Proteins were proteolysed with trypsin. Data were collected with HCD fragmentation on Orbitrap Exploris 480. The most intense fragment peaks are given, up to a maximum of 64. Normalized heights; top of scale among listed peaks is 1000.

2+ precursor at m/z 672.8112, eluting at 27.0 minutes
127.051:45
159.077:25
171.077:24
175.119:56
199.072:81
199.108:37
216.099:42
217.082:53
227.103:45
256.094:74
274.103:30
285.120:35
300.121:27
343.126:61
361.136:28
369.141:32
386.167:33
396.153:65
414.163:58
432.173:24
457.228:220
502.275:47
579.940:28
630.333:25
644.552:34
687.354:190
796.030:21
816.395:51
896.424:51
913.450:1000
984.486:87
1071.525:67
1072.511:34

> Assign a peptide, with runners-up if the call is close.
GSESAPEGQAQQR
Conf.: 99%
Other contenders: none

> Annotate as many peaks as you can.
{"175.12": "y1", "502.28": "y4", "630.33": "y5", "687.35": "y6", "816.40": "y7", "913.45": "y8", "457.23": "y8++", "984.49": "y9", "1071.53": "y10", "274.10": "b3", "361.14": "b4", "432.17": "b5", "896.42": "y8-NH3", "127.05": "b2-H2O", "256.09": "b3-H2O", "343.13": "b4-H2O", "414.16": "b5-H2O", "159.08": "internal-SA", "199.07": "internal-SE-H2O", "199.11": "internal-PE-CO", "217.08": "internal-SE", "227.10": "internal-PE", "386.17": "internal-EGQA"}

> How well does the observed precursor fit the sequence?
m/z (calc) = 672.8106; error = +0.9 ppm.

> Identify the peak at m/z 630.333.
Assignment for m/z 630.333: y5, i.e. the last 5 residues (QAQQR), charge 1+.

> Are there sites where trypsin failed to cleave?
Missed cleavages: none.

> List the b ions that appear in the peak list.
b3, b4 and b5.